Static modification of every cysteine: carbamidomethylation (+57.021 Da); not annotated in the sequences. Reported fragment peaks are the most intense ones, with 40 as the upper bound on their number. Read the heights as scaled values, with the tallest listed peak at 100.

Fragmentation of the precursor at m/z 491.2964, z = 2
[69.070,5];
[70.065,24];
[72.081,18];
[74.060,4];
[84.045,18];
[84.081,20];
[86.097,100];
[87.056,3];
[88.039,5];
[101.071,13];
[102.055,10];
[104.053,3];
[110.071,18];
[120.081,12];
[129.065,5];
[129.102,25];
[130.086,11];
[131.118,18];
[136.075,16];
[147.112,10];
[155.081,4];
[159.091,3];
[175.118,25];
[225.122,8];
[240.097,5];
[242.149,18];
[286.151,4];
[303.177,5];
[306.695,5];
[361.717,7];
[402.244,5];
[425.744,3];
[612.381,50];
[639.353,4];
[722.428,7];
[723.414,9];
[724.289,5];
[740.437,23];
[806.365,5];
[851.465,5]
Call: IQQPLVQR, probability 0.99
Modifications: none
Molecular formula: C43H76N14O12
Calculated mass: 980.5767 Da
Precursor error: +1.6 ppm
Matched intensity: 61%
Backbone bonds with an ion: 5 of 7
From protein: Spectrin beta chain (MEDL_33066, A0A8S3SNE2)
Residues whose order the peaks leave open: I1-Q2, P4-L5
Ion assignments: 86.097 -> imm(L/I); 612.381 -> y5; 175.118 -> y1; 70.065 -> imm(P); 740.437 -> y6; 242.149 -> b2; 84.045 -> imm(Q-NH3); 72.081 -> imm(V); 101.071 -> imm(Q); 723.414 -> y6-NH3; 225.122 -> b2-NH3; 306.695 -> y5^2+; 303.177 -> y2; 402.244 -> y3; 851.465 -> y7-NH3; 286.151 -> y2-NH3

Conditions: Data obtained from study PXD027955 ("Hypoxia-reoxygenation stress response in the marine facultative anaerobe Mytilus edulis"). Taxon: Mytilus edulis. Peptides were produced with trypsin as the protease. The experiment used Q Exactive as its mass spectrometer.